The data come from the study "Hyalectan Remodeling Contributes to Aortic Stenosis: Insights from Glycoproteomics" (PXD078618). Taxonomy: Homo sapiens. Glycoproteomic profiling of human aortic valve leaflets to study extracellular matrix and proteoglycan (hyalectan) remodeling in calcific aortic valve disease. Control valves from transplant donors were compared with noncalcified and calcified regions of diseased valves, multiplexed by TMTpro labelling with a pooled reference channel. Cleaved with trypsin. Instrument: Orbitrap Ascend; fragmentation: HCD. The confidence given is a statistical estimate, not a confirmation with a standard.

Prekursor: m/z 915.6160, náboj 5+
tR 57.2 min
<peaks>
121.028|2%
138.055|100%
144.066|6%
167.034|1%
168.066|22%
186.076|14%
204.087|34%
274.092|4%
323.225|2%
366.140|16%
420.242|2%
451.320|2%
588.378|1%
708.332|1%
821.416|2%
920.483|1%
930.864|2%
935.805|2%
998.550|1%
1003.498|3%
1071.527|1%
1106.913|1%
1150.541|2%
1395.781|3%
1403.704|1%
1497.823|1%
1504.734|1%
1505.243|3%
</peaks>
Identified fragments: y1 +K[TMTpro] = 451.32, y2 +H = 588.38, b1 +[TMTpro]-D = 420.24, b3 +QC[Carbamidomethyl] = 708.33, b4 +I = 821.42, b5 +V = 920.48, b7 +DD = 1150.54, oxonium HexNAc fragment = 138.06, oxonium HexNAc fragment = 144.07, oxonium HexNAc-2H2O = 168.07, oxonium HexNAc-H2O = 186.08, oxonium HexNAc = 204.09, oxonium HexHexNAc = 366.14, Y0^3 = 935.81, Y1^3 = 1003.50, Y1^2 = 1504.73, Y1^2 M+1 = 1505.24
Candidates:
  [TMTpro]-DQC[Carbamidomethyl]IVDDITYNVNDTFHK[TMTpro] with an N-glycan of about 1769 Da, composition not settled, probability 90%
Neutral mass: 4573.044 Da